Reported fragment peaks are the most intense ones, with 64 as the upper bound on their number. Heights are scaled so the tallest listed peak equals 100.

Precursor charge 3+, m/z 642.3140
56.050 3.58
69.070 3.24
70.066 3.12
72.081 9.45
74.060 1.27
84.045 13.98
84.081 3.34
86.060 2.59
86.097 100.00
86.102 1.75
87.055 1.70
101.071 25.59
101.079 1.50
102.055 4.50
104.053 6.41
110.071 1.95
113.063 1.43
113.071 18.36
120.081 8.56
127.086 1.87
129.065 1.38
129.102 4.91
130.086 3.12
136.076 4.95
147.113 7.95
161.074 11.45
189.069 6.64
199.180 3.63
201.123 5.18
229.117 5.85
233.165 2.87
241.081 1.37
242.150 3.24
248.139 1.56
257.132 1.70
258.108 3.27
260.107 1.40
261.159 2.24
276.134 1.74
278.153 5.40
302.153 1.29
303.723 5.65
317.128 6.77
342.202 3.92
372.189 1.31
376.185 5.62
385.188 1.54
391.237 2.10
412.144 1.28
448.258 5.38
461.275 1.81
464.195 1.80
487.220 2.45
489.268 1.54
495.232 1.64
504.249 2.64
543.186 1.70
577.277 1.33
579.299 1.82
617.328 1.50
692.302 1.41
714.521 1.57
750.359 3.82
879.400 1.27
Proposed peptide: GMQFLDLIQEGNMGLMK (very high, 99%)
Modifications: none | Formula: C83H137N21O25S3 | Error: -2.8 ppm | Share of listed intensity explained: 78% | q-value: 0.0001 | Neutral mass: 1923.920 Da | Residues whose order the peaks leave open: G1-M2, L7-Q9, G11-N12
What each peak is:
74.060: y1++
84.045: immonium E-H2O
84.081: immonium K-NH3
86.097: immonium L/I
87.055: immonium N
101.071: immonium Q
102.055: immonium E
104.053: immonium M
120.081: immonium F
129.102: y1-H2O
130.086: y1-NH3
147.113: y1
161.074: a2
189.069: b2
201.123: internal LD-CO
229.117: internal LD
233.165: internal FL-CO
242.150: internal IQ
248.139: internal QF-CO
258.108: internal QE
260.107: internal MQ
261.159: internal FL
276.134: internal QF
278.153: y2
302.153: internal MGL
317.128: b3
342.202: internal LDL
376.185: internal FLD
391.237: y3
448.258: y4
464.195: b4
489.268: internal FLDL
495.232: y9-H2O++
504.249: internal QFLD
577.277: b5
579.299: y5
617.328: y11++
692.302: b6
750.359: y7
879.400: y8

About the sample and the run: Sample from Fructobacillus tropaeoli. Experimental condition: strain: CRL 2034; material: cell-free extract; medium: MRSf; time: 24 h growth; extract: size-exclusion chromatography selenium peak fraction, trypsin digest. The digestion used trypsin. The measurements used Q Exactive HF as the mass spectrometer and HCD for fragmentation.